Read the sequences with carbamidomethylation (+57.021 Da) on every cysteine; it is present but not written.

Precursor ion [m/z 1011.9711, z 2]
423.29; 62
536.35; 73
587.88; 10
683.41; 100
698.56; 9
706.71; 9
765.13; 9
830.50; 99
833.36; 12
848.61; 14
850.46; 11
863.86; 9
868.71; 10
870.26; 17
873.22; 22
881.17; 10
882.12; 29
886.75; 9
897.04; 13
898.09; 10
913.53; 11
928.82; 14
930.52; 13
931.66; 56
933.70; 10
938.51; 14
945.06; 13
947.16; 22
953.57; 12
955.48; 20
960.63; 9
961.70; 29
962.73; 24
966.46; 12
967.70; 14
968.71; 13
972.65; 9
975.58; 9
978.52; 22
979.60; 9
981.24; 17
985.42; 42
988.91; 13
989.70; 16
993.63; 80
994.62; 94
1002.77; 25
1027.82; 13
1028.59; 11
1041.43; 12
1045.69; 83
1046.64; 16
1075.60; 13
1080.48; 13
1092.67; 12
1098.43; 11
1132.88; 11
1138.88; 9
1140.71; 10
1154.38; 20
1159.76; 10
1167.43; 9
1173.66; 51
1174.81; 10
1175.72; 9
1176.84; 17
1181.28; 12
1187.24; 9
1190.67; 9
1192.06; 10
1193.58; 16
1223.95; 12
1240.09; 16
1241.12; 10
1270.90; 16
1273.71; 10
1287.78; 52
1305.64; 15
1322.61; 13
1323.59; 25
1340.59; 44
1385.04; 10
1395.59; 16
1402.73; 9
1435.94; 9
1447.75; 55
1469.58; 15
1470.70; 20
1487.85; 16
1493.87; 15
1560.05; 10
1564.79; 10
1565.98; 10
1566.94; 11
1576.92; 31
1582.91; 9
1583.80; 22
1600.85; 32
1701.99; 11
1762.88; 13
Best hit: LFGEECNQNTFFLTFR
Estimated confidence: firm, 99%
Monoisotopic mass: 2021.9305 Da; Precursor error: -1.4 ppm; Bonds covered: 12 of 15; Source protein: Poly(glycerol-phosphate) alpha-glucosyltransferase (tagE, P13484); Position in protein: 43-58; Organism: Bacillus subtilis
Fragment assignments: y5 = 683.41, y6 = 830.50, y8 = 1045.69, y4 = 536.35, y3 = 423.29, y7 = 931.66, y11 = 1447.75, y10 = 1287.78, y9 = 1173.66, b11 = 1340.59, b13 = 1600.85, y12 = 1576.92, y14++ = 882.12, b11-NH3 = 1323.59, b8 = 978.52, b12-NH3 = 1470.70, y15++ = 955.48, b10 = 1193.58, y8 isotope = 1046.64, b11-H2O = 1322.61, y14 = 1762.88, b7-NH3 = 833.36, b7 = 850.46, y7-H2O = 913.53, y9 isotope = 1174.81, b8 isotope = 979.60

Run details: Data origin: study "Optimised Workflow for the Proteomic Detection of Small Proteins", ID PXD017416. Organism of origin: Bacillus subtilis subsp. subtilis str. 168. Sample conditions: strain: 168 trp+; material: cells; extract: trypsin digest; method: LTQ Orbitrap Elite, CID. Proteins were subjected to digestion with trypsin. How were the ions fragmented? By CID. Fragment tolerance: 0.5 m/z.